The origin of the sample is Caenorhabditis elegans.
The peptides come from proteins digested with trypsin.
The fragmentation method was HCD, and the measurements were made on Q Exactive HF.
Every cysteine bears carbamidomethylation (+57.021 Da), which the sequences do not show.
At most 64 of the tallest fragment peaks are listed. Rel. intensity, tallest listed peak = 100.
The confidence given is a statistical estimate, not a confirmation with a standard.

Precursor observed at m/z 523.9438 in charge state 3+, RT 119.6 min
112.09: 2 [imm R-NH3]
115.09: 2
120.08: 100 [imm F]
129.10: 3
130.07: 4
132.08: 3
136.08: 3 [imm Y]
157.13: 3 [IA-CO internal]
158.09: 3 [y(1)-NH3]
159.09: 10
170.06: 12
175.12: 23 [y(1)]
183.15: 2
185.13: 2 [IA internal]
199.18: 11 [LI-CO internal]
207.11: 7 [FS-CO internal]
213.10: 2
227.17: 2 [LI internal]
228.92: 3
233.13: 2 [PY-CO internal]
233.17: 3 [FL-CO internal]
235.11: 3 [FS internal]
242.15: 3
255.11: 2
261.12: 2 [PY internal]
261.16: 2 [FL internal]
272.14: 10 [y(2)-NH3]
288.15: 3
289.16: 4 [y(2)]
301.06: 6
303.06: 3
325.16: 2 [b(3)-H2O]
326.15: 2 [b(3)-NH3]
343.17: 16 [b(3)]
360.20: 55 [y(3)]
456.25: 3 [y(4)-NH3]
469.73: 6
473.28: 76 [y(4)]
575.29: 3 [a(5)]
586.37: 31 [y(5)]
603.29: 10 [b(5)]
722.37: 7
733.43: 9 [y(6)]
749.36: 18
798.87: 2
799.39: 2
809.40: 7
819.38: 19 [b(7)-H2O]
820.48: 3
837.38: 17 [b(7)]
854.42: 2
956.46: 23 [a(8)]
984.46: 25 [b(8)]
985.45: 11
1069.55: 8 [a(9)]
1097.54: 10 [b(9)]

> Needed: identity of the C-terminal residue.
It is arginine (R).

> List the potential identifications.
ADRPYFSFLIANR, 99%

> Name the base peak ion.
The ion imm F accounts for m/z 120.08: the immonium ion of phenylalanine.

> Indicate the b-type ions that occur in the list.
b3, b5, b7, b8 and b9.

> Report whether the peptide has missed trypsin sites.
No site was missed.